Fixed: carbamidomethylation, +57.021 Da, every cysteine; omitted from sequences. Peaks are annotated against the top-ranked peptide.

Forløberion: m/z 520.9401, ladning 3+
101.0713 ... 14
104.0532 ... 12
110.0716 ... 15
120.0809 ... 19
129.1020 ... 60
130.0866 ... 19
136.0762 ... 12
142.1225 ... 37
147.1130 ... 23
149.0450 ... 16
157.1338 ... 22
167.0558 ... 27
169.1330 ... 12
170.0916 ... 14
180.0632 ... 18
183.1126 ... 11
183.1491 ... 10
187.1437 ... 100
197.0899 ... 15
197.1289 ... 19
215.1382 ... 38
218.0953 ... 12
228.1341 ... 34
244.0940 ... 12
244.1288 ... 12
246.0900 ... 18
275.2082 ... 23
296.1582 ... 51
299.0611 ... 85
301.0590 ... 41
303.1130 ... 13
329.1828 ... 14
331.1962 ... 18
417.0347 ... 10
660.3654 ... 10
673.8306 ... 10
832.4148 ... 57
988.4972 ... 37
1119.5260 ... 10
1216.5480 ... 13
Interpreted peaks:
| m/z | ion |
|---|---|
| 147.1130 | y1 |
| 275.2082 | y2 |
| 660.3654 | y6 |
| 832.4148 | y8 |
| 988.4972 | y10 |
| 1119.5260 | y11 |
| 673.8306 | y13 2+ |
| 215.1382 | b2 |
| 129.1020 | y1-H2O |
| 130.0866 | y1-NH3 |
| 1216.5480 | y12-NH3 |
| 197.1289 | b2-H2O |
| 187.1437 | a2 |
| 244.0940 | internal GDA |
| 303.1130 | internal NMG |
| 329.1828 | internal TLN |
| 101.0713 | imm Q |
| 104.0532 | imm M |
Proposed sequence: ITLNMGVGDAAQDKK 99%
Modified residues: none; Elemental formula: C65H113N19O23S; Calculated monoisotopic mass: 1559.7977 Da; Mass error: +0.5 ppm; Explained intensity: 49%; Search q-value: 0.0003; Neutral mass: 1559.798 Da; Order not shown by the fragments: I1-T2, L3-N4, G6-V7, G8-D9, A10-D13

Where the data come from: Proteolysis: trypsin. The instrument used was Q Exactive. The software merged each recognised isotope cluster into one peak at charge 1.